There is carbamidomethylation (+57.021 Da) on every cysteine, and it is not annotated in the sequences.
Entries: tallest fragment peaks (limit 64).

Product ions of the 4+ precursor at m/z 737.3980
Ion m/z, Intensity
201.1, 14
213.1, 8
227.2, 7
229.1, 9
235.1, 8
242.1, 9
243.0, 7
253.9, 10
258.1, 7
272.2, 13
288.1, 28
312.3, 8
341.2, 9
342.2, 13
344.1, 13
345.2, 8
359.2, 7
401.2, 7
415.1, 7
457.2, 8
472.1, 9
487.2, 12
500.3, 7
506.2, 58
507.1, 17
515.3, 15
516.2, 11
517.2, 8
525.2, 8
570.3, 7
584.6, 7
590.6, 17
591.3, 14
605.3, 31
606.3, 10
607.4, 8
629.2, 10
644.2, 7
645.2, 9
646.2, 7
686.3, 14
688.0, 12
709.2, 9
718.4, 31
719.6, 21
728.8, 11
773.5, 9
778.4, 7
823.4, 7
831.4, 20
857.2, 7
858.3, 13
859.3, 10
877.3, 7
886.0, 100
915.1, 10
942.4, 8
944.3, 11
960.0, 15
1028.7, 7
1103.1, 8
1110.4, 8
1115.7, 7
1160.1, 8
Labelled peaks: 272.2 y2; 506.2 y4; 253.9 y4²⁺; 605.3 y5; 718.4 y6; 831.4 y7; 1103.1 y18²⁺; 1160.1 y19²⁺; 288.1 b3; 401.2 b4; 629.2 b6; 773.5 y13²⁺ or y19³⁺; 507.1 y4 13C; 606.3 y5 13C
Best hit: TADLDILLFNRENIETEQLIVPHPR (confidence 99%)
Modifications: none
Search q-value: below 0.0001
Protein: 2-amino-4-hydroxy-6-hydroxymethyldihydropteridine pyrophosphokinase (folK, P29252)
Neutral mass: 2945.563 Da

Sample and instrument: Sample species: Bacillus subtilis subsp. subtilis NCIB 3610 = ATCC 6051 = DSM 10. The sample: strain: NCIB 3610; material: pellicle biofilm cells; time: 28 h. The enzyme used for digestion was trypsin. For these spectra the fragmentation method was HCD. Fragment m/z values are accurate only to about 0.5.